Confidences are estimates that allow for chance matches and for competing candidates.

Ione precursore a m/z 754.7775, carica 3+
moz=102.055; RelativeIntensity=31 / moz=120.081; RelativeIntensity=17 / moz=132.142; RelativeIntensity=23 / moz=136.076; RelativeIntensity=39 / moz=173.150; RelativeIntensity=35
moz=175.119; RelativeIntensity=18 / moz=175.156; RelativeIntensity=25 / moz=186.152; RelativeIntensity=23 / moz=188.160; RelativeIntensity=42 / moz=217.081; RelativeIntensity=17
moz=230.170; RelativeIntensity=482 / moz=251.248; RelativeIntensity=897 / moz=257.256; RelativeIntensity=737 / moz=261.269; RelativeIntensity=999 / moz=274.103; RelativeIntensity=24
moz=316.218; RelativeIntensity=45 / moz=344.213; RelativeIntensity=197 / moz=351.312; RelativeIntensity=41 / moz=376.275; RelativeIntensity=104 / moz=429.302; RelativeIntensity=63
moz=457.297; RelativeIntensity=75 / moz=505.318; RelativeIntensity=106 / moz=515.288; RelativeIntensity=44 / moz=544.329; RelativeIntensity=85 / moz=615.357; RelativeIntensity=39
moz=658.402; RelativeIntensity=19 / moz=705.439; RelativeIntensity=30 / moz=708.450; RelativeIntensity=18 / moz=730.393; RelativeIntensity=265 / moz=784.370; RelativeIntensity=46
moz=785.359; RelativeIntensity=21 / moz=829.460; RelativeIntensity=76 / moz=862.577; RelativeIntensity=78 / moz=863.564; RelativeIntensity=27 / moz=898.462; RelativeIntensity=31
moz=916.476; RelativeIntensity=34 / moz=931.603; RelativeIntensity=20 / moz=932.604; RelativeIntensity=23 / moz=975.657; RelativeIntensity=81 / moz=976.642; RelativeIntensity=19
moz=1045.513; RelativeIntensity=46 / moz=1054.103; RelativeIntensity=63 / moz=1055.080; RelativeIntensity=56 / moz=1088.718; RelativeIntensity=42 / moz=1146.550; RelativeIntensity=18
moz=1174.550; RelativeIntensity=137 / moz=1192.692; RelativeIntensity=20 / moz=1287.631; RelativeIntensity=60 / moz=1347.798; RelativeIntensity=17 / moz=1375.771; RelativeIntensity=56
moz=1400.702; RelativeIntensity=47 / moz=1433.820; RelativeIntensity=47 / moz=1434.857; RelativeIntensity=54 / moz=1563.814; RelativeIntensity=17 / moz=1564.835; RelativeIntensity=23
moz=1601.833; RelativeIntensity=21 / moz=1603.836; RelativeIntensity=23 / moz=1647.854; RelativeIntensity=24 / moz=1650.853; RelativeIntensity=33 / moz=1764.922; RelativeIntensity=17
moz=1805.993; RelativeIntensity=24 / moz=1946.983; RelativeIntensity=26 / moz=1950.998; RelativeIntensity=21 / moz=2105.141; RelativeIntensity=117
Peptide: (tmt)-NLSADVSEELLK(tmt)EK(tmt) (99%)
Modified residues: a TMT 6/10/11-plex tag on the N-terminus, a TMT 6/10/11-plex tag on K12 and a TMT 6/10/11-plex tag on K14
Theoretical neutral mass: 2261.3087 Da
Error: +0.9 ppm
Bond coverage: 9 of 13
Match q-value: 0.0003
Assignments:
ion	m/z
imm(E)	102.055
whole tag	230.170
internal SAD	274.103
a(1)	316.218
b(1)	344.213
y(1)	376.275
a(2)	429.302
b(2)	457.297
y(2)	505.318
b(3)	544.329
b(5)	730.393
b(6)	829.460
y(3)	862.577
y(4)	975.657

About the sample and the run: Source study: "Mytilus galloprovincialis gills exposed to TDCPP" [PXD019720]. The biological source of the sample is Mytilus galloprovincialis. Recorded for this sample: run type: fraction series; material: gills; mixed conditions: control, solvent control (acetone) and TDCPP 10 µg/L at 7 and 28 days; extract: high pH reversed-phase peptide fraction; fraction: fraction 4. The digesting enzyme was trypsin. Data acquired on LTQ Orbitrap Elite.